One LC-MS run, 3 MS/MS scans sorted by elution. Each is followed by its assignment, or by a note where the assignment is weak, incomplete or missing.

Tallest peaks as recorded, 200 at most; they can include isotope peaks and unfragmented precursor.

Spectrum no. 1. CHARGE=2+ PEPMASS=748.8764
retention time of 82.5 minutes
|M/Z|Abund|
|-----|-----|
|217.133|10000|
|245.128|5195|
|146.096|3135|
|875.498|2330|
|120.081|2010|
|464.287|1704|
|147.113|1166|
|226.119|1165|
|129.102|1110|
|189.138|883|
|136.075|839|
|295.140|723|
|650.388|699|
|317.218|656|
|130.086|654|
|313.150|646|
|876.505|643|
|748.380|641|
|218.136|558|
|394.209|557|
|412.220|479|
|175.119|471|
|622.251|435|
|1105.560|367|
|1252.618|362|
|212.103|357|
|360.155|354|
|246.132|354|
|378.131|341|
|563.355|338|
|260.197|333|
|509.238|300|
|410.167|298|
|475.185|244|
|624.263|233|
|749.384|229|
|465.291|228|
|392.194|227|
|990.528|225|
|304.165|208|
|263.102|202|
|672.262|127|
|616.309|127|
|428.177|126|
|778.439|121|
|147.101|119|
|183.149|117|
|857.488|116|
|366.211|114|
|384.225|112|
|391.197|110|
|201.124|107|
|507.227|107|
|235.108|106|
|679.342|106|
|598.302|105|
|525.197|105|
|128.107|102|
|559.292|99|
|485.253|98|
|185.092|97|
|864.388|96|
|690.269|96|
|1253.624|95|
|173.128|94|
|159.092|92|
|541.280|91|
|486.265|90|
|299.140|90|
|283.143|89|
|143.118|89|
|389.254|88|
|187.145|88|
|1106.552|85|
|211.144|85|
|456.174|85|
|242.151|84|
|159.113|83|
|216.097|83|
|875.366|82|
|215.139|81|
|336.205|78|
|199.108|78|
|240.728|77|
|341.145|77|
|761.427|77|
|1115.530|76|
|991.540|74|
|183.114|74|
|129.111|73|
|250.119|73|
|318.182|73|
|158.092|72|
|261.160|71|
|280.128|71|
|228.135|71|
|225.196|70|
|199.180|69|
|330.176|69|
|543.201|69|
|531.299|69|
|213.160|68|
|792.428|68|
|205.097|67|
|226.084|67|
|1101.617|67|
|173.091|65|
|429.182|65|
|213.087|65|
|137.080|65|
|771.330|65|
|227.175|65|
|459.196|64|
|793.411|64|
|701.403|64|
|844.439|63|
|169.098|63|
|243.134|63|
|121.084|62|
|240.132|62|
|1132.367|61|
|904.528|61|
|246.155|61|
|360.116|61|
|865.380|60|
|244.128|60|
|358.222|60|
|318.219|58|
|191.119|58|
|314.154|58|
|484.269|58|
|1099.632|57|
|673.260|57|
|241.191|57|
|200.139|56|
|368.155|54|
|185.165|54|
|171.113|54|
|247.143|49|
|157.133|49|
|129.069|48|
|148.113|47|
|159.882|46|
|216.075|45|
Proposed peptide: no peptide assigned

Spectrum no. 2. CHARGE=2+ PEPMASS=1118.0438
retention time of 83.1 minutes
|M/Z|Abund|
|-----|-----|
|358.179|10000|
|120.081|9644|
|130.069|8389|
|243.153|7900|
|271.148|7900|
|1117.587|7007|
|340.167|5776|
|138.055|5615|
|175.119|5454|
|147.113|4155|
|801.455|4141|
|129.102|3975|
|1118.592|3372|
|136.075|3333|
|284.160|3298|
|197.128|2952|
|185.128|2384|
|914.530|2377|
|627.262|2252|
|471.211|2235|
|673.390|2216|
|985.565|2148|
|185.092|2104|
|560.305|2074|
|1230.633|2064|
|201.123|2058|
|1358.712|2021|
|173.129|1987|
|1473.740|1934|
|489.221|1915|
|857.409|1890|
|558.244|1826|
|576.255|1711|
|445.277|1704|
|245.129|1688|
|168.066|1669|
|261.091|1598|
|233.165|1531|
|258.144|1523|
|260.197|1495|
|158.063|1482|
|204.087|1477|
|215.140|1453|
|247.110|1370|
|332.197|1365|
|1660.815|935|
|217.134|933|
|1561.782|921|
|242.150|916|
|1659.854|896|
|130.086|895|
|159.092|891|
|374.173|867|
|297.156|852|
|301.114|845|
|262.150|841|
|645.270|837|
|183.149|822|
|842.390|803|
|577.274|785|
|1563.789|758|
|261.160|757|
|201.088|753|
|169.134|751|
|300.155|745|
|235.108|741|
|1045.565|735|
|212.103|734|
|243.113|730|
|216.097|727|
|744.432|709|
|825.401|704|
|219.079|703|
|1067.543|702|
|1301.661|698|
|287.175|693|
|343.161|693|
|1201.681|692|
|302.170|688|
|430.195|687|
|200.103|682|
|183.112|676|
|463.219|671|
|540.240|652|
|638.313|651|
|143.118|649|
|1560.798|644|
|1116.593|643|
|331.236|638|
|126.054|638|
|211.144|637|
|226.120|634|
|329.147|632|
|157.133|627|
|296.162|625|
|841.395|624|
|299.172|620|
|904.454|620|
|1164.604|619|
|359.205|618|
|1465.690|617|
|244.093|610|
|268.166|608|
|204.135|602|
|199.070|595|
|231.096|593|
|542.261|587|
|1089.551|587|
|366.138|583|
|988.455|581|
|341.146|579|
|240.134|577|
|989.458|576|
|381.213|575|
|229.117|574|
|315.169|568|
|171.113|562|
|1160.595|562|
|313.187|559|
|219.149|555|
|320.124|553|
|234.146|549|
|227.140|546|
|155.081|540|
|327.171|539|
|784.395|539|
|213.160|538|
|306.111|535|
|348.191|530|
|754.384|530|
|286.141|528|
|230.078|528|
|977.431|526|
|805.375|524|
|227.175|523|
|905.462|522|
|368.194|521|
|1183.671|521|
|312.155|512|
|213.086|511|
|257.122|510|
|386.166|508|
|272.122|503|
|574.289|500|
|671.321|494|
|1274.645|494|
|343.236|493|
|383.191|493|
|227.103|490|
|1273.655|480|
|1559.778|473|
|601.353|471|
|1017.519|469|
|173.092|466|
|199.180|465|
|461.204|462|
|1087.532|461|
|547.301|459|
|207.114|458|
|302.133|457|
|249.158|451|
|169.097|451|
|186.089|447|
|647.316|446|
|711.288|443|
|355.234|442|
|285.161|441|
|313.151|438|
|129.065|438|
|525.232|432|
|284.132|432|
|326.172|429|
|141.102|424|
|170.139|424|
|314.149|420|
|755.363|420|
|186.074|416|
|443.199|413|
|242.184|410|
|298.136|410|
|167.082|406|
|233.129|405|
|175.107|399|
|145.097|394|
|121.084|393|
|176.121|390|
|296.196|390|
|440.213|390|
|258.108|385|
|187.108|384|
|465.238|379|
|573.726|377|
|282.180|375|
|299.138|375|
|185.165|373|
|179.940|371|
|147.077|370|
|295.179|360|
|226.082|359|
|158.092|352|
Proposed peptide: no peptide assigned

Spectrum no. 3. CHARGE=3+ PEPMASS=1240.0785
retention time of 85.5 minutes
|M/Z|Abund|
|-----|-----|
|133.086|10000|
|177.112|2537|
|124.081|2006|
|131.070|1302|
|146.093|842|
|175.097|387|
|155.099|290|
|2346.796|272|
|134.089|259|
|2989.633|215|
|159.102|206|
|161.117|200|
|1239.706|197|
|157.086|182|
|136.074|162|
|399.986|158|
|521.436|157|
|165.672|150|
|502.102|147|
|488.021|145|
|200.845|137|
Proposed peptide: none found

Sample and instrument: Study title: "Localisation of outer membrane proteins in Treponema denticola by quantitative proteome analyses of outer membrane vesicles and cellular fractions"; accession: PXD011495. The biological source of the sample is Treponema denticola ATCC 35405. Label-free proteomics of Treponema denticola outer membrane vesicles and cellular fractions to localise outer membrane proteins and lipoproteins. Whole cell samples are compared with other fractions across replicates. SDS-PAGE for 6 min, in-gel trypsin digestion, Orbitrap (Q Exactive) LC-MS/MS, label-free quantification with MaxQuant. The sample: strain: ATCC 35405. Cleavage enzyme: trypsin. The instrument in this experiment was Q Exactive.